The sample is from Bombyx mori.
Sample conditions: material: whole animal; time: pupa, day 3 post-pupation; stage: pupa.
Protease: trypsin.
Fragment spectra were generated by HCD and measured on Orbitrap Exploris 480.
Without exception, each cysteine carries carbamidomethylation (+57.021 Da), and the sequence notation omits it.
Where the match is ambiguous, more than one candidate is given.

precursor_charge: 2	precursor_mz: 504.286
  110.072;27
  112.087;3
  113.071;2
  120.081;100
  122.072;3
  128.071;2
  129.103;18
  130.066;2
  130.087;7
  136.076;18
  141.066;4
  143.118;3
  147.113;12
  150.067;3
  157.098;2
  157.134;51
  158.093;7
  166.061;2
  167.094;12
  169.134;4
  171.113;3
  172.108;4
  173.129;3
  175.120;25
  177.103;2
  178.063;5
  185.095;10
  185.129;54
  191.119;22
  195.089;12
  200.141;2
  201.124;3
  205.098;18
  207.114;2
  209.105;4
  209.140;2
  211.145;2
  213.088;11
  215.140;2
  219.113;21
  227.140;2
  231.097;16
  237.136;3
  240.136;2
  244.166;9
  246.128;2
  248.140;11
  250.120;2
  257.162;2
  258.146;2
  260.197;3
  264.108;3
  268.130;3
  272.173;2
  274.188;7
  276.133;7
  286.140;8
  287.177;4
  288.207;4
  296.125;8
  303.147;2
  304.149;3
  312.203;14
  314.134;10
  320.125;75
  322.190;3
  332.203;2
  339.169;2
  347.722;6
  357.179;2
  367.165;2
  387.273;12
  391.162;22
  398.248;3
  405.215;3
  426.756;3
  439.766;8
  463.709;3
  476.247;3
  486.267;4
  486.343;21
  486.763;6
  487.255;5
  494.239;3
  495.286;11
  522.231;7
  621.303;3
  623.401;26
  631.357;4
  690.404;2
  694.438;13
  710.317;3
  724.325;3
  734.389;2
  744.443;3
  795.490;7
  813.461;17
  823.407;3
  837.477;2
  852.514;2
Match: [Delta:H(2)C(2)]-EGTAHVIVR
How sure: 80%
Precursor neutral mass: 1006.557 Da
Identified fragments: 110.072 immonium H, 112.087 immonium R-NH3, 128.071 a1, 158.093 y1-NH3, 175.120 y1, 185.095 a2, 213.088 b2, 257.162 y2-NH3, 274.188 y2, 286.140 a3, 296.125 b3-H2O, 312.203 y5^2, 314.134 b3, 347.722 y6^2, 367.165 b4-H2O, 387.273 y3, 398.248 y7^2, 426.756 y8^2, 486.343 y4, 494.239 a5, 495.286 prec-H2O^2, 522.231 b5, 621.303 b6, 623.401 y5, 694.438 y6, 734.389 b7, 795.490 y7, 852.514 y8